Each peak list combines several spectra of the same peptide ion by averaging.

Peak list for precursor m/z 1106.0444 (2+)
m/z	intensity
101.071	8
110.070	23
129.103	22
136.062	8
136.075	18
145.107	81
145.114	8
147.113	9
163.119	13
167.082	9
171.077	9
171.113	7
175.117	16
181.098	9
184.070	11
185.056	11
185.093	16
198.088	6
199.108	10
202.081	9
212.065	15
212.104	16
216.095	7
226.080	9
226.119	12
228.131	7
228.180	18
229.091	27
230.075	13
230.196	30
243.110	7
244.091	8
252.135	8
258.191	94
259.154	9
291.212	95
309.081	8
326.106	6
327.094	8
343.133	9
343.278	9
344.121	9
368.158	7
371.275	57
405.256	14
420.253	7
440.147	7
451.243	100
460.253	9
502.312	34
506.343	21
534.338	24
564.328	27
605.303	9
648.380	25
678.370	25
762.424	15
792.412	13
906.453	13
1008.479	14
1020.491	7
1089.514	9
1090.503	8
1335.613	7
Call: (+144.10)-LIYNNNNNSNNNNIC(+57.02)K(+144.10)
Confidence: 0.99
Modifications: an iTRAQ 4-plex tag on the N-terminus, carbamidomethylation on C15 and an iTRAQ 4-plex tag on K16
Elemental formula: C85[13C]6H147N29[15N]2O31S
Calculated monoisotopic mass: 2210.0742 Da
Explained intensity: 63%
Cleavages seen: 13 of 15
Matched peaks:
101.071	8	unassigned
110.070	23	unassigned
129.103	22	unassigned
136.062	8	unassigned
136.075	18	immonium Y
145.107	81	intact tag
145.114	8	unassigned
147.113	9	unassigned
163.119	13	unassigned
167.082	9	unassigned
171.077	9	unassigned
171.113	7	unassigned
175.117	16	unassigned
181.098	9	unassigned
184.070	11	NS-H2O internal
185.056	11	unassigned
185.093	16	unassigned
198.088	6	unassigned
199.108	10	unassigned
202.081	9	NS internal
212.065	15	unassigned
212.104	16	unassigned
216.095	7	unassigned
226.080	9	unassigned
226.119	12	unassigned
228.131	7	NI internal
228.180	18	unassigned
229.091	27	NN internal
230.075	13	unassigned
230.196	30	a1
243.110	7	unassigned
244.091	8	unassigned
252.135	8	unassigned
258.191	94	b1
259.154	9	unassigned
291.212	95	y1
309.081	8	unassigned
326.106	6	unassigned
327.094	8	unassigned
343.133	9	NNN internal
343.278	9	a2
344.121	9	unassigned
368.158	7	unassigned
371.275	57	b2
405.256	14	unassigned
420.253	7	unassigned
440.147	7	unassigned
451.243	100	y2
460.253	9	unassigned
502.312	34	unassigned
506.343	21	a3
534.338	24	b3
564.328	27	y3
605.303	9	unassigned
648.380	25	b4
678.370	25	y4
762.424	15	b5
792.412	13	y5
906.453	13	y6
1008.479	14	unassigned
1020.491	7	y7
1089.514	9	y8-H2O
1090.503	8	y8-NH3
1335.613	7	y10

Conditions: The material is from Plasmodium falciparum. MS/MS fragmentation: HCD.